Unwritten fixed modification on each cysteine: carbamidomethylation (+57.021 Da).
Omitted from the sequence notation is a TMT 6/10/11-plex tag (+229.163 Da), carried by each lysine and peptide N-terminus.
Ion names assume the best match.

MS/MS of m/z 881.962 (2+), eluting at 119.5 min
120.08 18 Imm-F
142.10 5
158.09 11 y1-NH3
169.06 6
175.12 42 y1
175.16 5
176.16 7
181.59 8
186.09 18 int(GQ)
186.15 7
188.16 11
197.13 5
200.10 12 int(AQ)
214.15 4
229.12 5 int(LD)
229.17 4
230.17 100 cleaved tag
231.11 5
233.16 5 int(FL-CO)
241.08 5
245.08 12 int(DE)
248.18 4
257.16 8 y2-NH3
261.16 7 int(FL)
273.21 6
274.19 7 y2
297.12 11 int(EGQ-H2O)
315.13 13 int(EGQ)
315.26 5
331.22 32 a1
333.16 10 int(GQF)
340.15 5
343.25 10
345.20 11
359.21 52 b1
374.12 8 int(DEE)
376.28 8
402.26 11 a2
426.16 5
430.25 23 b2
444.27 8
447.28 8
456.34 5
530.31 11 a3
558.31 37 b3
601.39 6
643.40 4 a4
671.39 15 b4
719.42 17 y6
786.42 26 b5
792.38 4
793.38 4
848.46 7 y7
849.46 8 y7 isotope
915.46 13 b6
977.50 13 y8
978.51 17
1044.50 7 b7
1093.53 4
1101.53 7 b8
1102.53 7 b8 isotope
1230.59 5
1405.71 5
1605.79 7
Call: EAQLDEEGQFLVR
Confidence: almost certain, 99%
Modifications: only the fixed ones; Intensity explained: 74%; Cleavages seen: 10 of 12

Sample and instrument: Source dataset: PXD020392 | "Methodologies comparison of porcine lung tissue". Material from Sus scrofa domesticus was analysed. The sample: material: lung tissue; tmt mix: control and hydrogen sulfide inhalation lung samples; fraction: fraction 4. Proteins were subjected to digestion with trypsin. For these measurements the instrument was Orbitrap Fusion Lumos and fragmentation was done by HCD.